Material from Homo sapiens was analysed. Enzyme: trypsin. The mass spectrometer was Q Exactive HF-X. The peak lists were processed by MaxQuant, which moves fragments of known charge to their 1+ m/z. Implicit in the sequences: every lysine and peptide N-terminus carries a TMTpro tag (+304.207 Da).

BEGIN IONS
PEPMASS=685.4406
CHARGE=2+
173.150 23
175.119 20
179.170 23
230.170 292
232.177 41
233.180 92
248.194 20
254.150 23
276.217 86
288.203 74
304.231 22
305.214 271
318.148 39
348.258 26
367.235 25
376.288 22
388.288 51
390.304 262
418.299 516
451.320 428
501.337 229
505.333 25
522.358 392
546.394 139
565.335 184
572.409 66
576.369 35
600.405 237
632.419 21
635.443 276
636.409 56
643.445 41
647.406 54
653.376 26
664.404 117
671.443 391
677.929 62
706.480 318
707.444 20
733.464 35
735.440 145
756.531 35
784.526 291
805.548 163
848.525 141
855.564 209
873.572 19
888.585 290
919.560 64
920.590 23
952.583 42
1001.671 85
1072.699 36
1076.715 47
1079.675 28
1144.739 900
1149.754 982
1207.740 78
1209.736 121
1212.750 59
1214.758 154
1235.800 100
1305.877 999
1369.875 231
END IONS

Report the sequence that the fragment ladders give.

With m/z 685.4406 and charge 2+, the precursor has a neutral mass of 1368.867 Da.

Reading the y ions from the C-terminus, with water plus a proton (19.018) as the start:
y1 451.320: +432.302 = K(+304.21)
y2 522.358: +71.038 = A
y3 635.443: +113.085 = L/I
y4 706.480: +71.037 = A
y5 805.548: +99.068 = V
y6 952.583: +147.035 = M(+15.99)
From the final y ion to the full peptide (MH+): 417.29 = L/I with the terminal +304.21

b ladder (N-terminus first), start = proton (1.007):
b1 418.299: +417.292 = L/I with the terminal +304.21
b2 565.335: +147.036 = M(+15.99)
b3 664.404: +99.069 = V
b4 735.440: +71.036 = A
b5 848.525: +113.085 = L/I
b6 919.560: +71.035 = A
Delta mass, final b ion to full peptide (MH+ minus water): 432.30 = K(+304.21)

The matched peptide is LM(+15.99)VALAK, calculated mass 1368.866 Da. The mass differences alone cannot distinguish L from I.

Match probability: 99%
Fragment assignments:
b1: 418.30
y1: 451.32
y2: 522.36
b4-CH4SO: 671.44
y4: 706.48
b5-CH4SO: 784.53
y6-CH4SO: 888.59
y3: 635.44
tag ion: 305.21
a1: 390.30
b3-CH4SO: 600.41
precursor: 1369.88
b2-CH4SO: 501.34
b6-CH4SO: 855.56
b2: 565.34
y5: 805.55
b4: 735.44
b5: 848.53
b3: 664.40
b6: 919.56
a3: 636.41
y6: 952.58
internal M(+15.99)VA: 318.15
y2-NH3: 505.33
a4: 707.44